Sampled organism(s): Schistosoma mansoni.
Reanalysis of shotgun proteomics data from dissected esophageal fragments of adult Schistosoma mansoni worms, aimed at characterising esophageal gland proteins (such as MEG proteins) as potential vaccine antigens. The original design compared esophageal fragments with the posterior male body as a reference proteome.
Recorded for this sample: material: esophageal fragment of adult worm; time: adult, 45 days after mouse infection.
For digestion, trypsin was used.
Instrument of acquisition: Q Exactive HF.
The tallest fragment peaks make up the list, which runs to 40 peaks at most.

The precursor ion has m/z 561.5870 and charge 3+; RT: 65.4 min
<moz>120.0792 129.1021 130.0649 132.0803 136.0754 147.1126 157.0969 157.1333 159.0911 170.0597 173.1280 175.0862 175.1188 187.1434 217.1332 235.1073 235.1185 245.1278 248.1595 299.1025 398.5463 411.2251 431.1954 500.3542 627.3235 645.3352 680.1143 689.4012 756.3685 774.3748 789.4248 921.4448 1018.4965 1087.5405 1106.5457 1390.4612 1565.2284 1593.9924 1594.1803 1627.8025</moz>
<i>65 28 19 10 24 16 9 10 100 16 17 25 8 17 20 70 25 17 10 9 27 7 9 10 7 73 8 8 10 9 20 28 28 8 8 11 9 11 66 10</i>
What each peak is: y(1) +K = 147.1126, y(2) +T = 248.1595, y(3) +Y = 411.2251, y(5) +PH = 645.3352, y(6) +E = 774.3748, y(7) +F = 921.4448, y(8) +P = 1018.4965, y(1)-H2O = 129.1021, y(5)-H2O = 627.3235, y(6)-H2O = 756.3685, a(2) = 235.1073, internal PF-CO = 217.1332, internal PH = 235.1185, internal PF = 245.1278, immonium F = 120.0792, immonium Y = 136.0754, immonium W = 159.0911
First choice: DFWESPFEPHYTK
Certainty: 99%
Mods: none; Calculated monoisotopic mass: 1681.7413 Da; Cleavages seen: 7 of 12; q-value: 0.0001; Observed mass: 1681.739 Da; Order taken from the database: D1-S5, P9-H10